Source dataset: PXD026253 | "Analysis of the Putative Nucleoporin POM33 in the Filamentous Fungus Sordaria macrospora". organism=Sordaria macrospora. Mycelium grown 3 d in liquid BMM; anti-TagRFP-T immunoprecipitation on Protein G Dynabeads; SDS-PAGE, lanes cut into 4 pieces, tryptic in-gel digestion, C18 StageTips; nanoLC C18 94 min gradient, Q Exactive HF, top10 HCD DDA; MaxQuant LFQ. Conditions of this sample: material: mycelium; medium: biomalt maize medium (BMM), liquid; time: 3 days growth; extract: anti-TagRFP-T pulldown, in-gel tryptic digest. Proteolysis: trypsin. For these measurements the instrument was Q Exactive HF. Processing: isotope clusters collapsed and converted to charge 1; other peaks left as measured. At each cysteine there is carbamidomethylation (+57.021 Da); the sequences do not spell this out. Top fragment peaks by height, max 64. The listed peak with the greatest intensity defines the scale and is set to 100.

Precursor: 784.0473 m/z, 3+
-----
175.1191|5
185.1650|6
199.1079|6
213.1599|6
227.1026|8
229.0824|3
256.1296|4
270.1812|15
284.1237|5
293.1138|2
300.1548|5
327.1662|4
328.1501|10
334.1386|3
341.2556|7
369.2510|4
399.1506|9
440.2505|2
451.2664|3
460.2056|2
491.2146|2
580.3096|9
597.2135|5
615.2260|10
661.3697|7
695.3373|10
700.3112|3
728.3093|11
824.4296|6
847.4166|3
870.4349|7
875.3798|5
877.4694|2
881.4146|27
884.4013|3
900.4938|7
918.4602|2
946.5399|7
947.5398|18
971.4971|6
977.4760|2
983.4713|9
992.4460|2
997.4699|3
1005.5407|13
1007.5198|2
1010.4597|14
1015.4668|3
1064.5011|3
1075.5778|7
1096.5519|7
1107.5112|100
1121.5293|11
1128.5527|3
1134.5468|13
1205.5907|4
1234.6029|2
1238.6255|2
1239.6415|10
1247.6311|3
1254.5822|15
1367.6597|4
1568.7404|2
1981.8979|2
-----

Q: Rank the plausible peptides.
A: VLGVPGEDSELFPEWDEYLR, probability 0.99

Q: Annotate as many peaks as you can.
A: 175.1191: y_1, 451.2664: y_3, 580.3096: y_4, 695.3373: y_5, 881.4146: y_6, 1010.4597: y_7, 1107.5112: y_8, 1254.5822: y_9, 1367.6597: y_10, 1981.8979: y_16, 213.1599: b_2, 270.1812: b_3, 369.2510: b_4, 983.4713: b_10, 1096.5519: b_11, 992.4460: y_7-H2O, 185.1650: a_2, 341.2556: a_4, 199.1079: internal PE-CO, 227.1026: internal PE, 284.1237: internal PGE, 293.1138: internal EY, 399.1506: internal PGED, 615.2260: internal PGEDSE